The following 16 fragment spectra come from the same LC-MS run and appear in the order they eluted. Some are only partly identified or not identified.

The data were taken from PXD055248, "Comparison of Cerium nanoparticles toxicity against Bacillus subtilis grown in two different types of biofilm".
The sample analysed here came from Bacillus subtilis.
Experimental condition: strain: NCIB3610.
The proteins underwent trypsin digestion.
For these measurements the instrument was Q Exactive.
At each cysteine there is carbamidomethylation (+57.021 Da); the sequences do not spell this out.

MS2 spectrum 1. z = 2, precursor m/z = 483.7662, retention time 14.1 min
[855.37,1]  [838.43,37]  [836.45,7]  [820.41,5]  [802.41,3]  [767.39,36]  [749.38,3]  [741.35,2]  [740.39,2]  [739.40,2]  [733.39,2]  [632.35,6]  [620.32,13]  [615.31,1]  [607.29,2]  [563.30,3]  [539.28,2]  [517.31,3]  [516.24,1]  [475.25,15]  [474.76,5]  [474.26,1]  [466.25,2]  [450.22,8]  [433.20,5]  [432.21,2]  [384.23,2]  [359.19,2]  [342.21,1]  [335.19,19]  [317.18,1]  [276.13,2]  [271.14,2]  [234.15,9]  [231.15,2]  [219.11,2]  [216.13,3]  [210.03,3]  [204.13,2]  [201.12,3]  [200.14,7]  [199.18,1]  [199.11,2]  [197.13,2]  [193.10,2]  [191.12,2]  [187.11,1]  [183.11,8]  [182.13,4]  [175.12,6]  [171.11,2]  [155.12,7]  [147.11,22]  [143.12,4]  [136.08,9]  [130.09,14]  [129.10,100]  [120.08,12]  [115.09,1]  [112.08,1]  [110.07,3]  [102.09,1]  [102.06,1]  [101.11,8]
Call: KAFGIDTSK
Certainty: 99%
PTMs: none; Backbone bonds with an ion: 8 of 8; Neutral mass: 965.518 Da; Order not fixed by the main ion series: none
Fragment assignments: a1 101.11 | imm(F) 120.08 | y1-18 129.10 | y1-17 130.09 | internal-GI-28 143.12 | y1 147.11 | internal-GI 171.11 | b2-18 182.13 | b2-17 183.11 | internal-AF-28 191.12 | b2 200.14 | y2-18 216.13 | internal-AF 219.11 | y2 234.15 | internal-AFG 276.13 | y3-18 317.18 | y3 335.19 | y4-18 432.21 | y4 450.22 | p-18^2+ 474.76 | p-17^2+ 475.25 | b5 517.31 | y5 563.30 | b6-17 615.31 | y6 620.32 | b6 632.35 | b7 733.39 | y7-18 749.38 | y7 767.39 | b8-18 802.41 | b8 820.41 | y8 838.43

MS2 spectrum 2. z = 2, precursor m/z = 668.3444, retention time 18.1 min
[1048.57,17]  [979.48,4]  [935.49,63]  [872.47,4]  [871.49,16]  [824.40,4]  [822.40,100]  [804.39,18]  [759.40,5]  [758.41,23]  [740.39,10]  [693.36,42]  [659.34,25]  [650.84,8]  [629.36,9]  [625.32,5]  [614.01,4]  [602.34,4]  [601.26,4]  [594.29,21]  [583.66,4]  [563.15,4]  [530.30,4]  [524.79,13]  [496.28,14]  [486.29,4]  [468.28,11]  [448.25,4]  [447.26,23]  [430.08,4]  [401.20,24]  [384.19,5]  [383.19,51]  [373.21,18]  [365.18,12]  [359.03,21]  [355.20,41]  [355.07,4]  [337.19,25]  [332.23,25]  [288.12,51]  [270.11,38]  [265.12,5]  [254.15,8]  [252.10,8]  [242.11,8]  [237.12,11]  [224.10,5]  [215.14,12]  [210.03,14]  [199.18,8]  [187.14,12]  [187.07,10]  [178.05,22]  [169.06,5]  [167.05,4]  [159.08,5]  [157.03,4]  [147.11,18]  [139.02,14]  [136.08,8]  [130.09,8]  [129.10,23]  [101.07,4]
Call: EGTLIEVM[Oxidation]N[Deamidated]GKK
Certainty: 99%
PTMs: oxidation on M8 and deamidation on N9; Backbone bonds with an ion: 9 of 11; Neutral mass: 1334.674 Da; Order not fixed by the main ion series: E1-G2, G10-K11
Fragment assignments: y1-18 129.10 | y1-17 130.09 | y1 147.11 | a2 159.08 | b2-18 169.06 | b2 187.07 | internal-TL-28 187.14 | internal-TL 215.14 | b3-18 270.11 | b3 288.12 | y3 332.23 | b4-18 383.19 | b4 401.20 | y4 447.26 | b5-18 496.28 | y9^2+ 524.79 | y5-64 530.30 | y5 594.29 | b6-18 625.32 | p-18^2+ 659.34 | y6 693.36 | y7-18 804.39 | y7 822.40 | y8-64 871.49 | y8 935.49 | y9 1048.57

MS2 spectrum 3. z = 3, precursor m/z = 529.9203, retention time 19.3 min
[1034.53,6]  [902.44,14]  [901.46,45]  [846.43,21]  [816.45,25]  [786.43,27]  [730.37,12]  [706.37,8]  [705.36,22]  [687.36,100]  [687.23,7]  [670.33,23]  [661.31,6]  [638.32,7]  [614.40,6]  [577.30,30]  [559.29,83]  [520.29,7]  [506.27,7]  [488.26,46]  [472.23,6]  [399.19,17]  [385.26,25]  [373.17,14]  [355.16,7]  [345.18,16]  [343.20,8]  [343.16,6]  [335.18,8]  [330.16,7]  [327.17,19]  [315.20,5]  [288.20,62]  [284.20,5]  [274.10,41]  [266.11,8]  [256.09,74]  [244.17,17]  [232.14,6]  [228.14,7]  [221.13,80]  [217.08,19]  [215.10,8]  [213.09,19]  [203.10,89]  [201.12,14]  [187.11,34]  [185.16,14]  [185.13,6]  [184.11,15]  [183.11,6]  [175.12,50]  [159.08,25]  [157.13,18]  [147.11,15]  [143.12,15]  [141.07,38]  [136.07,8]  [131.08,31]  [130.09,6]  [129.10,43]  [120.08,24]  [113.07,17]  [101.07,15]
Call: TFGTM[Oxidation]W[Dioxidation]SDTKPIR
Certainty: 90%
PTMs: oxidation on M5 and dioxidation on W6; Backbone bonds with an ion: 7 of 12; Neutral mass: 1586.739 Da; Order not fixed by the main ion series: T1-F2, G3-M5, S7-D8, T9-K10
Fragment assignments: imm(F) 120.08 | y1 175.12 | a2 221.13 | y2 288.20 | internal-DTK-18 327.17 | internal-DTK 345.18 | y3 385.26 | y5 614.40 | y11-64^2+ 638.32 | y11-18^2+ 661.31 | y11^2+ 670.33 | y7 816.45 | y8 1034.53

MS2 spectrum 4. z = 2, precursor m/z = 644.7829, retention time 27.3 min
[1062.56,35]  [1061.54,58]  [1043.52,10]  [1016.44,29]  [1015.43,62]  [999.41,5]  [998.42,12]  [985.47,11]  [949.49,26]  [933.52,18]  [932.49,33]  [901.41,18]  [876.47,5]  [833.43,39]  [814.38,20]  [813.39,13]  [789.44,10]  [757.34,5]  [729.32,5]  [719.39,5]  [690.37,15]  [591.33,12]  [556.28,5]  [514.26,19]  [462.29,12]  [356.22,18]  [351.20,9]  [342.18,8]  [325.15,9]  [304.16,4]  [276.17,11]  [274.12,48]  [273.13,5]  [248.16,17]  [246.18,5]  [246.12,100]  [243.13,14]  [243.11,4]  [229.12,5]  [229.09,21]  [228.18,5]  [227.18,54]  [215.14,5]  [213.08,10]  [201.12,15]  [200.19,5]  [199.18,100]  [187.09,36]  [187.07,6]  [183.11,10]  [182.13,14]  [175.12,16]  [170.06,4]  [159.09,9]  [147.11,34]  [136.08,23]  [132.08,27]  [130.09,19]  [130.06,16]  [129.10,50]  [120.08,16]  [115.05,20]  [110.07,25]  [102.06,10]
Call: SWNSGGAN[Deamidated]YGFK
Certainty: 95%
PTMs: deamidation on N8; Backbone bonds with an ion: 7 of 11; Neutral mass: 1287.551 Da; Order not fixed by the main ion series: S1-W2, G6-N8, G10-F11
Fragment assignments: imm(F) 120.08 | y1-18 129.10 | y1-17 130.09 | imm(Y) 136.08 | y1 147.11 | imm(W) 159.09 | a2 246.12 | b2 274.12 | y2-18 276.17 | y3 351.20 | y4 514.26 | y7 757.34 | y8 814.38 | y9 901.41 | y10-17 998.42 | y10 1015.43

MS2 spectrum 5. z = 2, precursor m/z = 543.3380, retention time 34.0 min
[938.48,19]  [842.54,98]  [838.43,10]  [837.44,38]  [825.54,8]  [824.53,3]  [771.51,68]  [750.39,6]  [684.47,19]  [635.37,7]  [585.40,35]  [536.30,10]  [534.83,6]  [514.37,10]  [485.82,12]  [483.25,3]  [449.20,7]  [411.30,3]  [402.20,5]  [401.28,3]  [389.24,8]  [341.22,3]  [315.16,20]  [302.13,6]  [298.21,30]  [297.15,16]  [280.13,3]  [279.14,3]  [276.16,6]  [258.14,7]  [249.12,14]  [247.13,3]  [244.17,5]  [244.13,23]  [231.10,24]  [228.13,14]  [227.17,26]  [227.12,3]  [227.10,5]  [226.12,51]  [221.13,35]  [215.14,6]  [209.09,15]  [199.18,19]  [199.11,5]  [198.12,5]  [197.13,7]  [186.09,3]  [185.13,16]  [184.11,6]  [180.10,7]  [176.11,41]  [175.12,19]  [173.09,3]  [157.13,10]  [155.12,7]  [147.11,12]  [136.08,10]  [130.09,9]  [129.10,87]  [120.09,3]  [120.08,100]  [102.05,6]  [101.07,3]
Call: DKASVALLLR
Certainty: 99%
PTMs: none; Backbone bonds with an ion: 8 of 9; Neutral mass: 1084.661 Da; Order not fixed by the main ion series: none
Fragment assignments: y1 175.12 | b2-18 226.12 | b2-17 227.10 | b2 244.13 | internal-ASV 258.14 | b3-18 297.15 | internal-ALL 298.21 | b3 315.16 | y3 401.28 | b4 402.20 | internal-ALLL 411.30 | b5-18 483.25 | y9^2+ 485.82 | y4 514.37 | p-17^2+ 534.83 | y5 585.40 | y6 684.47 | y7 771.51 | y8-18 824.53 | y8 842.54

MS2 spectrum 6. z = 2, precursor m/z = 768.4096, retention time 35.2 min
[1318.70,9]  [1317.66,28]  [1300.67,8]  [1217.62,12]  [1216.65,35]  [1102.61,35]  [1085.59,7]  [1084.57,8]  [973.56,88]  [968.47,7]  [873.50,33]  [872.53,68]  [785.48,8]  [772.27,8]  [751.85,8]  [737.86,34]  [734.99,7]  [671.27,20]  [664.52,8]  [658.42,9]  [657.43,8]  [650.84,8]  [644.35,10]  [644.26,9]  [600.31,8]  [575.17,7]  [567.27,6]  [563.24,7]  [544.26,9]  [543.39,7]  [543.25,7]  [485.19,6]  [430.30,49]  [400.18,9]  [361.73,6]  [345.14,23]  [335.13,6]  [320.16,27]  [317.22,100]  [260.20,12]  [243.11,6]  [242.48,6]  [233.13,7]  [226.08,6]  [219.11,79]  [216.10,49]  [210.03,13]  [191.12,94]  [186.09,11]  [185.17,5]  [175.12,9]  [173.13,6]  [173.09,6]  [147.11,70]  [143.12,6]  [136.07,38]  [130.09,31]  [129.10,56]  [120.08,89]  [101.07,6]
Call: AFTNQ[Deamidated]TSQNIIGIK
Certainty: 95%
PTMs: deamidation on Q5; Backbone bonds with an ion: 12 of 13; Neutral mass: 1534.805 Da; Order not fixed by the main ion series: A1-F2
Fragment assignments: imm(Q) 101.07 | imm(F) 120.08 | y1-18 129.10 | y1-17 130.09 | y1 147.11 | a2 191.12 | internal-TN 216.10 | b2 219.11 | internal-QN 243.11 | y2 260.20 | y3 317.22 | b3 320.16 | internal-TNQ[Deamidated] 345.14 | y4 430.30 | y5 543.39 | b5 563.24 | y11-17^2+ 600.31 | y12-17^2+ 650.84 | y6 657.43 | y7 785.48 | y8 872.53 | y9 973.56 | y10-17 1085.59 | y10 1102.61 | y11 1216.65 | y12-17 1300.67

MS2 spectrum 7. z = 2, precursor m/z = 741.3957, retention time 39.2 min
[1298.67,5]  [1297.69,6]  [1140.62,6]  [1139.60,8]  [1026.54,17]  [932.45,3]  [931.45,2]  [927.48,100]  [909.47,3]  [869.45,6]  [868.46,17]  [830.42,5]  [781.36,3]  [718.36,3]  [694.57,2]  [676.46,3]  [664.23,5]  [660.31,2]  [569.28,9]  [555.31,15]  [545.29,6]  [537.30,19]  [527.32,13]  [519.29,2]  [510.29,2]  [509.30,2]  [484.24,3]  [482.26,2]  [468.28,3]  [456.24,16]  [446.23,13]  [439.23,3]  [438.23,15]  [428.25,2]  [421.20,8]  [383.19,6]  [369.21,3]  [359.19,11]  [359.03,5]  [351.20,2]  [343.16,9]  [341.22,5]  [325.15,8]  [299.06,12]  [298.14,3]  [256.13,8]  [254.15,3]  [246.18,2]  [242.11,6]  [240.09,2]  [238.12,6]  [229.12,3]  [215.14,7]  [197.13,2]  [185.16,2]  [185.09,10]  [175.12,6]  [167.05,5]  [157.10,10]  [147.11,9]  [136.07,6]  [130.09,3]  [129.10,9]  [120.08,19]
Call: SPGTLVPGIDVSPDK
Certainty: 99%
PTMs: none; Backbone bonds with an ion: 11 of 14; Neutral mass: 1480.777 Da; Order not fixed by the main ion series: S1-P2, G8-I9, P13-D14
Fragment assignments: y1-18 129.10 | y1-17 130.09 | y1 147.11 | a2 157.10 | b2 185.09 | internal-VP 197.13 | internal-TL 215.14 | internal-ID 229.12 | internal-PGT-18 238.12 | b3 242.11 | internal-VPG 254.15 | internal-PGT 256.13 | b4-18 325.15 | b4 343.16 | y3 359.19 | internal-PGID 383.19 | b5-18 438.23 | y4 446.23 | b5 456.24 | internal-PGTLV 468.28 | internal-PGIDV 482.26 | b6-18 537.30 | y5 545.29 | b6 555.31 | y6 660.31 | y8 830.42 | y9-18 909.47 | y9 927.48 | y10 1026.54 | y13 1297.69

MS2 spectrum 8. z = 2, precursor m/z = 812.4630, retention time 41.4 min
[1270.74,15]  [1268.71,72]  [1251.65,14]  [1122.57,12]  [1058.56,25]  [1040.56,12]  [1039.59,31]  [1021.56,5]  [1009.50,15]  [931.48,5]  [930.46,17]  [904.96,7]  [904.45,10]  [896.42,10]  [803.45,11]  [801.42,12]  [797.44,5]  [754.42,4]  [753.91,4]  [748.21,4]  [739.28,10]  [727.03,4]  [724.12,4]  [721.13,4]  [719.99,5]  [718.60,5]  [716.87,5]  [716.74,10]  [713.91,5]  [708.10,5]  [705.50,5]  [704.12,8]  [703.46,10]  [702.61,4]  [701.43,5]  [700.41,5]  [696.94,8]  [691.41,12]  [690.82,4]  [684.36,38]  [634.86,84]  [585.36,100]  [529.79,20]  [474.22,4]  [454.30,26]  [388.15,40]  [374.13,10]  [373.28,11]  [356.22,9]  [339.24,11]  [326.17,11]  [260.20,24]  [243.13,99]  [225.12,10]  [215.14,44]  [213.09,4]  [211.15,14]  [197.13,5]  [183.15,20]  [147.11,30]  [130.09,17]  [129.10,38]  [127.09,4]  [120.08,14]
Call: EIIPIKETDPDILK
Certainty: 99%
PTMs: none; Backbone bonds with an ion: 9 of 13; Neutral mass: 1622.911 Da; Order not fixed by the main ion series: E1-I2, P4-I5, T8-D9, P10-D11
Fragment assignments: y1-18 129.10 | y1-17 130.09 | y1 147.11 | internal-IP-28 183.15 | internal-IP 211.15 | internal-DP 213.09 | a2 215.14 | b2-18 225.12 | b2 243.13 | y2 260.20 | internal-PDI 326.17 | internal-PIK 339.24 | b3 356.22 | y3 373.28 | internal-KETD 474.22 | y9^2+ 529.79 | y5 585.36 | y11^2+ 634.86 | internal-PIKETD 684.36 | y12^2+ 691.41 | y7 801.42 | p-18^2+ 803.45 | y8 930.46 | b9-18 1021.56 | b9 1039.59 | y9-18 1040.56 | y9 1058.56 | b11 1251.65 | y11 1268.71

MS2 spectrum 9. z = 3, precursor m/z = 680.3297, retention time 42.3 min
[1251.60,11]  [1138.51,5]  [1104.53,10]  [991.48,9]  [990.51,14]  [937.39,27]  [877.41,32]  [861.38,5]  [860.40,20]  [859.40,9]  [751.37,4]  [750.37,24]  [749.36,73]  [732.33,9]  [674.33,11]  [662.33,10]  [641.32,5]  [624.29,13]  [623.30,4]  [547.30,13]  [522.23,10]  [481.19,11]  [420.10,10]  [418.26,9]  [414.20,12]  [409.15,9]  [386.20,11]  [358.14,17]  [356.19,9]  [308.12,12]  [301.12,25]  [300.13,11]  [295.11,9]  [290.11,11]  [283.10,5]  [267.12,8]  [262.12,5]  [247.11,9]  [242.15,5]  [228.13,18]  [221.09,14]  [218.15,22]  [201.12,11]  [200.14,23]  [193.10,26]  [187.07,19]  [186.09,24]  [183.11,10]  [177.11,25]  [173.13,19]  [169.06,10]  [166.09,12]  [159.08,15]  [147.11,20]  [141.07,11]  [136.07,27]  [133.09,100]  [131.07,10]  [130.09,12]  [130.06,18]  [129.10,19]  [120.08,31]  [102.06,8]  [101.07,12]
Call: GQN[Deamidated]IQVM[Oxidation]FNLQSDESIAK
Certainty: 60%
Other candidates: GQ[Deamidated]NIQVM[Oxidation]FNLQSDESIAK, probability 25%; GQNIQ[Deamidated]VM[Oxidation]FNLQSDESIAK, probability 10%
Neutral mass: 2037.967 Da
Fragment assignments, assuming the first: imm(Q) 101.07 | imm(E) 102.06 | imm(F) 120.08 | y1-18 129.10 | y1-17 130.09 | y1 147.11 | b2-17 169.06 | b2 186.09 | y2-18 200.14 | y2-17 201.12 | y2 218.15 | b3-18 283.10 | b3 301.12 | internal-NLQ 356.19 | internal-M[Oxidation]FN 409.15 | b4 414.20 | y4 418.26 | internal-QVM[Oxidation]F 522.23 | y5 547.30 | b6-18 623.30 | b6-17 624.29 | b6 641.32 | y6 662.33 | p-18^3+ 674.33 | y7-17 732.33 | y7 749.36 | y8-17 860.40 | y8 877.41 | y9 990.51 | y17^2+ 991.48 | y11 1251.60

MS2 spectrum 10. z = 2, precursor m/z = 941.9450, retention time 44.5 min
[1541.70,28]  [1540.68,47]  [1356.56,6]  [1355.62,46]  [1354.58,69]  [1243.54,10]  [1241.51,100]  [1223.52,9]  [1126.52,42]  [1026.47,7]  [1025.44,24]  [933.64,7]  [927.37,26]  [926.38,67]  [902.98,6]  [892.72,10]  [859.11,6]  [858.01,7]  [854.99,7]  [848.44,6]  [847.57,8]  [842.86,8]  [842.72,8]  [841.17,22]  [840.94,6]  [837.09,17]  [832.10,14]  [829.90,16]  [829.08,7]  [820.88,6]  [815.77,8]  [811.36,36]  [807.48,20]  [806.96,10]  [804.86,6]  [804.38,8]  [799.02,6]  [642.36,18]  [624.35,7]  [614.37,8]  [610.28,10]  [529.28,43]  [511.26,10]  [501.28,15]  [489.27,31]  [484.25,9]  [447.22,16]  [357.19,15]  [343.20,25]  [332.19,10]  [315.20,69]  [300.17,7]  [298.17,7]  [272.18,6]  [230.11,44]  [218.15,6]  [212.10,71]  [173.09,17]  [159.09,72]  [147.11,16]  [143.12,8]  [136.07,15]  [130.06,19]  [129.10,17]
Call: ATGLWLDTVN[Deamidated]SNYDNAK
Certainty: 98%
PTMs: deamidation on N10; Backbone bonds with an ion: 14 of 16; Neutral mass: 1881.875 Da; Order not fixed by the main ion series: A1-T2, S11-N12
Fragment assignments: y1-18 129.10 | imm(Y) 136.07 | y1 147.11 | imm(W) 159.09 | b2 173.09 | b3-18 212.10 | y2 218.15 | b3 230.11 | internal-LW-28 272.18 | internal-LW 300.17 | a4 315.20 | y3 332.19 | b4 343.20 | y4 447.22 | b5-18 511.26 | b5 529.28 | y5 610.28 | a6 614.37 | b6-18 624.35 | b6 642.36 | y7 811.36 | y8 926.38 | y9 1025.44 | y10 1126.52 | y11-18 1223.52 | y11 1241.51 | y13 1540.68

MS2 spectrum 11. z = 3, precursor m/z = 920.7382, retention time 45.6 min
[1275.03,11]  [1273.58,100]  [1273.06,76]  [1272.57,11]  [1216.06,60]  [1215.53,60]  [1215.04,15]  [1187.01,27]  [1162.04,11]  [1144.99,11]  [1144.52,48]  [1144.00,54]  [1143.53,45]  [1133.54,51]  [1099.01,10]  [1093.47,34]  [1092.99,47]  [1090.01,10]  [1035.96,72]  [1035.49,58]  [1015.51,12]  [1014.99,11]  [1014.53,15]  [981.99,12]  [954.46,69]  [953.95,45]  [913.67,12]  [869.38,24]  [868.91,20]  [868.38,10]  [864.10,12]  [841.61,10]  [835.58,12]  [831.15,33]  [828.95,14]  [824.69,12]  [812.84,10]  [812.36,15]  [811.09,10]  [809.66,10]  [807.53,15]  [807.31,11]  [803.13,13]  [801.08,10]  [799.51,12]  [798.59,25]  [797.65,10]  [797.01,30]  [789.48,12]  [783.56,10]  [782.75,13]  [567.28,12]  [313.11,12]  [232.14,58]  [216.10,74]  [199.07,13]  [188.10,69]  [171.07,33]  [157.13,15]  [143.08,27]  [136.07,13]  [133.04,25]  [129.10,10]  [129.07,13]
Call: NTDGSTDYGILQINSRW[Dioxidation]WCNDGR
Certainty: 25%
Other candidates: NTDGSTDYGILQINSRWW[Dioxidation]CNDGR, probability 10%; something else, probability 65%
Neutral mass: 2759.193 Da
Fragment assignments, assuming the first: imm(C(cam)) 133.04 | imm(Y) 136.07 | a2 188.10 | b2-17 199.07 | b2 216.10 | y2 232.14 | b3-18 313.11 | y6 807.31 | y12^2+ 812.36 | y13^2+ 868.91 | y15^2+ 953.95 | y16^2+ 1035.49 | y17^2+ 1092.99 | y18^2+ 1143.53 | y20^2+ 1215.53 | y21^2+ 1273.06

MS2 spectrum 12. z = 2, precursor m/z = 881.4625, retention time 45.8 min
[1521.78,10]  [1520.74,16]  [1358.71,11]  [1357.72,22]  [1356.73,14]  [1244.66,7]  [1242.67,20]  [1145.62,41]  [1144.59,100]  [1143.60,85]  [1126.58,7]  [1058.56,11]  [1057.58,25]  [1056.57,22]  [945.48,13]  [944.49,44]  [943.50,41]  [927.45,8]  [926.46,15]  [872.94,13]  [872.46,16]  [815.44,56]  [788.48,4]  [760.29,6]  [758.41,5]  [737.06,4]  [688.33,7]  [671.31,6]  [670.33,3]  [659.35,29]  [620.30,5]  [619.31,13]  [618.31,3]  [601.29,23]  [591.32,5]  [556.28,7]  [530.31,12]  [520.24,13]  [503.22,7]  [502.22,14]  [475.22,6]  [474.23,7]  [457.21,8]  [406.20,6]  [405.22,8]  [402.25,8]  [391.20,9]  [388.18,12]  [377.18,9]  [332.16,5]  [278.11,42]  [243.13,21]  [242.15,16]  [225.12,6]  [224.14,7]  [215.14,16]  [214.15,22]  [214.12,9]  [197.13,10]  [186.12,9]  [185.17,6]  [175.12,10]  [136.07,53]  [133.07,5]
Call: Q[Deamidated]LYNVSIQGVEQNLR
Certainty: 55%
Other candidates: QLYN[Deamidated]VSIQGVEQNLR, probability 40%
Neutral mass: 1760.910 Da
Fragment assignments, assuming the first: imm(Y) 136.07 | y1 175.12 | internal-NV-28 186.12 | internal-NV 214.12 | internal-IQ-28 214.15 | a2 215.14 | b2-18 225.12 | internal-IQ 242.15 | b2 243.13 | internal-YN 278.11 | internal-YNV 377.18 | b3-18 388.18 | y3 402.25 | b3 406.20 | b4-18 502.22 | b4-17 503.22 | b4 520.24 | y4 530.31 | b5-18 601.29 | b5 619.31 | y5 659.35 | b6-18 688.33 | y6 758.41 | y7 815.44 | p-18^2+ 872.46 | p-17^2+ 872.94 | y8-17 926.46 | y8 943.50 | y9 1056.57 | y9 13C 1057.58 | y10-17 1126.58 | y10 1143.60 | y11 1242.67 | y12 1356.73

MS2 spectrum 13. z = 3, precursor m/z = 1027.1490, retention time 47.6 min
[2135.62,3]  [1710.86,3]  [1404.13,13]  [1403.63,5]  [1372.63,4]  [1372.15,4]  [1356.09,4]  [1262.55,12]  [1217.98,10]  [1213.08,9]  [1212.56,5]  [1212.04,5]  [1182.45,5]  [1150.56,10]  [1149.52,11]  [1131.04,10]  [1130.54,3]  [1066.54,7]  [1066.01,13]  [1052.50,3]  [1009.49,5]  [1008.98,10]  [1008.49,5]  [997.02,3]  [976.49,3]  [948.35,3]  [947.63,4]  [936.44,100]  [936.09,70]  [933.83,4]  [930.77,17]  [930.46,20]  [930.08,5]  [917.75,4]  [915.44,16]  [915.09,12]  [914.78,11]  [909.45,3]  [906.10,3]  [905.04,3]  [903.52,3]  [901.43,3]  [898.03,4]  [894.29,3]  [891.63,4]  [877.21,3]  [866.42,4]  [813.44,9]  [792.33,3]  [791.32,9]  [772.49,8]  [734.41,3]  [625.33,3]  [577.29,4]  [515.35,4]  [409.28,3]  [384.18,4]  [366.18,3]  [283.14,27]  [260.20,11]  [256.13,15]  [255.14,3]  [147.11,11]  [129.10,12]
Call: SSVPGQTYEDGW[Dioxidation]DGTSM[Oxidation]AGPHVSAVAALLK
Certainty: 35%
Other candidates: something else, probability 65%
Neutral mass: 3078.425 Da
Fragment assignments: y1-18 129.10 | y1 147.11 | b3-18 256.13 | y2 260.20 | y5 515.35 | y15^2+ 734.41 | y8 772.49 | y17^2+ 813.44 | y20-64^2+ 976.49 | y20^2+ 1008.49 | y21^2+ 1066.01 | y22^2+ 1130.54 | y27^2+ 1403.63 | y27^2+ 13C 1404.13

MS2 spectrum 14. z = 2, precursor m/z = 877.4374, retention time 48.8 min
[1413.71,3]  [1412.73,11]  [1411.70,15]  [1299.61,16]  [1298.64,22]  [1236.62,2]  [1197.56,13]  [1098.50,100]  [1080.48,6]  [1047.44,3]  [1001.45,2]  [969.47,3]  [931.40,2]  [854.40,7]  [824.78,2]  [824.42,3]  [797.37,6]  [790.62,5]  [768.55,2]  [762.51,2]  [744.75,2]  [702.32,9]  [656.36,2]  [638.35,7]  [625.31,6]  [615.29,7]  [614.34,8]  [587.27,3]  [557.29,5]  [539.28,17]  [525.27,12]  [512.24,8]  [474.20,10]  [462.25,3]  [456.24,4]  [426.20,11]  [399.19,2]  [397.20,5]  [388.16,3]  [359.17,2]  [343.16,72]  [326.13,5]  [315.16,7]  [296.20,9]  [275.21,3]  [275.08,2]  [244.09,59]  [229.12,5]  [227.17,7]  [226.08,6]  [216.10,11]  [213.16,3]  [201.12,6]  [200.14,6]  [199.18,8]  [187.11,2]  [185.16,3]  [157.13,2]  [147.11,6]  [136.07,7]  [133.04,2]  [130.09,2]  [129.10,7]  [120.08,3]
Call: NEVITVPFNDIDSYK
Certainty: 99%
PTMs: none; Backbone bonds with an ion: 11 of 14; Neutral mass: 1752.860 Da; Order not fixed by the main ion series: N1-E2, N9-D10, S13-Y14
Fragment assignments: imm(F) 120.08 | y1-18 129.10 | y1-17 130.09 | imm(Y) 136.07 | y1 147.11 | internal-VI-28 185.16 | internal-TV 201.12 | internal-VI 213.16 | a2 216.10 | b2-18 226.08 | internal-EV 229.12 | b2 244.09 | a3 315.16 | b3-17 326.13 | b3 343.16 | internal-PFN 359.17 | y3 397.20 | b4 456.24 | internal-PFND 474.20 | y4 512.24 | b5-18 539.28 | b5 557.29 | y5 625.31 | b6-18 638.35 | b6 656.36 | y7 854.40 | y8 1001.45 | y9-18 1080.48 | y9 1098.50 | y10 1197.56 | y11 1298.64 | y12 1411.70

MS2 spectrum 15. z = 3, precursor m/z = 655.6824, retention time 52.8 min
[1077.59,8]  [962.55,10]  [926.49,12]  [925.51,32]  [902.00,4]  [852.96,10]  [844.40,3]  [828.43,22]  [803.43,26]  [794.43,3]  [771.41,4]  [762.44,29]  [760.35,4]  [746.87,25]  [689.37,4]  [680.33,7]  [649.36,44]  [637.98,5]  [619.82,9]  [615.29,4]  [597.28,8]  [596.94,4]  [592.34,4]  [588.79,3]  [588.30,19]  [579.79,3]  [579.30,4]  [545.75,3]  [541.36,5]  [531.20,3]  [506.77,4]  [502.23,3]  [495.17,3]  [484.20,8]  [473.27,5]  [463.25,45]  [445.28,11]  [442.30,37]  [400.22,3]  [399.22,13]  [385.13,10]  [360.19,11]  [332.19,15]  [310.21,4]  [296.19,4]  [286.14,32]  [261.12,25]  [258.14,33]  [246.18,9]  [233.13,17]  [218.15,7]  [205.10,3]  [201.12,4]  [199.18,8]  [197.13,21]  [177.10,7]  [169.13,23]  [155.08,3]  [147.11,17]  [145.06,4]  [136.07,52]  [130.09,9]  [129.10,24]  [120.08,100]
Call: YPVLN[Deamidated]GDKDSIIGFINAK
Certainty: 99%
PTMs: deamidation on N5; Backbone bonds with an ion: 15 of 17; Neutral mass: 1964.025 Da; Order not fixed by the main ion series: Y1-P2, G6-D7
Fragment assignments: imm(F) 120.08 | y1-18 129.10 | y1-17 130.09 | imm(Y) 136.07 | y1 147.11 | internal-PV-28 169.13 | internal-GF-28 177.10 | internal-PV 197.13 | y2-17 201.12 | internal-GF 205.10 | y2 218.15 | a2 233.13 | b2 261.12 | internal-LN[Deamidated]G 286.14 | internal-PVL 310.21 | y3 332.19 | b3 360.19 | y4 445.28 | b4 473.27 | b9^2+ 502.23 | b10^2+ 545.75 | b5 588.30 | y5 592.34 | internal-PVLN[Deamidated]GD 597.28 | y6 649.36 | y13^2+ 689.37 | y14^2+ 746.87 | b7 760.35 | y7 762.44 | y15-18^2+ 794.43 | y15^2+ 803.43 | y16^2+ 852.96 | y9 962.55 | y10 1077.59

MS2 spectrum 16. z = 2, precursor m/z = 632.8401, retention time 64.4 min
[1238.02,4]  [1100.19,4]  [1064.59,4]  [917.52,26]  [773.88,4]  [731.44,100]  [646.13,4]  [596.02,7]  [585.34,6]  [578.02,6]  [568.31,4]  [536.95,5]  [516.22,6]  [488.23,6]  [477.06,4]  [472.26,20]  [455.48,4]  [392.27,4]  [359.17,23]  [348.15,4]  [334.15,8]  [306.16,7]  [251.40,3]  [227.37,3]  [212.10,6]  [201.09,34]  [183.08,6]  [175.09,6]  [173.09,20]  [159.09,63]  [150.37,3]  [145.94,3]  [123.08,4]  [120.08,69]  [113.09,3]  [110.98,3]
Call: EAFWPNFLLK
Certainty: 75%
Other candidates: something else, probability 25%
Neutral mass: 1263.666 Da
Fragment assignments: imm(F) 120.08 | imm(W) 159.09 | a2 173.09 | b2-18 183.08 | b2 201.09 | internal-PN 212.10 | internal-FW-28 306.16 | internal-FW 334.15 | b3 348.15 | internal-PNF 359.17 | b4-18 516.22 | y9^2+ 568.31 | internal-PNFLL 585.34 | y6 731.44 | y7 917.52 | y8 1064.59